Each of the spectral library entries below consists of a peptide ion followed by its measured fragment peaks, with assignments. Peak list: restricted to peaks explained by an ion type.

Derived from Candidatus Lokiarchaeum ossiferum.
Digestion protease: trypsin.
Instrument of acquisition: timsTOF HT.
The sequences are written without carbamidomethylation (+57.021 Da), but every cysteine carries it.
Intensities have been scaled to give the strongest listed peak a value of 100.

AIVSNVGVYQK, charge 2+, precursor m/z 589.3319
371.229	9	b4
404.226	24	y7(2+)
438.233	16	y3
497.269	24	y9(2+)
520.283	11	y4-NH3
594.324	90	y5
624.330	12	b7-NH3
807.424	30	y7
877.456	10	y8-NH3
894.463	100	y8
976.516	14	y9-NH3
993.541	94	y9
Chance of being right: 98%

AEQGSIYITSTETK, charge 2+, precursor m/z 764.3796
329.144	5	b3
377.203	7	y3
386.170	10	b4
455.182	8	b5-H2O
473.203	7	b5
478.246	6	y4
558.289	7	a6
565.279	11	y5
568.273	26	b6-H2O
569.265	8	b6-NH3
586.281	5	b6
648.321	5	y6-H2O
655.331	11	y12-H2O(2+)
655.836	38	y12-NH3(2+)
664.341	42	y12(2+)
666.332	49	y6
731.334	8	b7-H2O
749.346	14	b7
755.375	13	precursor-H2O(2+)
755.874	16	precursor-NH3(2+)
756.380	27	precursor-NH3(2+) M+1
779.413	44	y7
924.469	4	y8-H2O
942.479	100	y8
1055.554	26	y9
1142.594	16	y10
1143.600	17	y10 M+1
1199.615	37	y11
1327.660	5	y12
Chance of being right: 99%

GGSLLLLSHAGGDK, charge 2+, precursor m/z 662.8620
297.158	5	b4-H2O
315.165	10	b4
376.180	18	y4
400.256	17	a5
410.238	4	b5-H2O
428.251	29	b5
447.222	8	y5
449.244	6	y9(2+)
513.341	4	a6
523.325	11	b6-H2O
541.334	22	b6
584.284	10	y6
605.845	14	y12(2+)
653.859	5	precursor-H2O(2+)
654.358	7	precursor-NH3(2+)
671.308	46	y7
741.459	5	b8
784.393	67	y8
897.479	100	y9
949.555	7	b10
1010.554	32	y10
Chance of being right: 99%

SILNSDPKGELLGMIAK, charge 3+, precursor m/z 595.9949
201.120	14	b2
243.135	10	int. EL
341.220	7	int. ILN
428.252	10	b4
519.294	12	y5
578.841	74	y11(2+)
632.374	6	y6
679.870	43	y13(2+)
728.369	11	b14(2+)
736.896	41	y14(2+)
737.396	50	y14(2+) M+1
745.466	15	y7
784.426	16	y15-H2O(2+)
793.435	100	y15(2+)
849.969	9	y16(2+)
931.523	11	y9
1156.667	8	y11
Chance of being right: 99%

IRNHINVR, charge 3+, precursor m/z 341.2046
253.167	9	b2-NH3
257.161	8	y2-NH3
274.186	10	y2
367.212	6	b3-NH3
371.207	16	y3-NH3
384.234	50	b3
388.229	100	y3
424.250	9	b7(2+)
446.248	16	y7-NH3(2+)
454.763	9	y7(2+)
484.288	7	y4-NH3
493.299	59	a4
501.310	72	y4
504.270	40	b4-NH3
511.304	9	precursor(2+)
521.296	37	b4
Chance of being right: 99%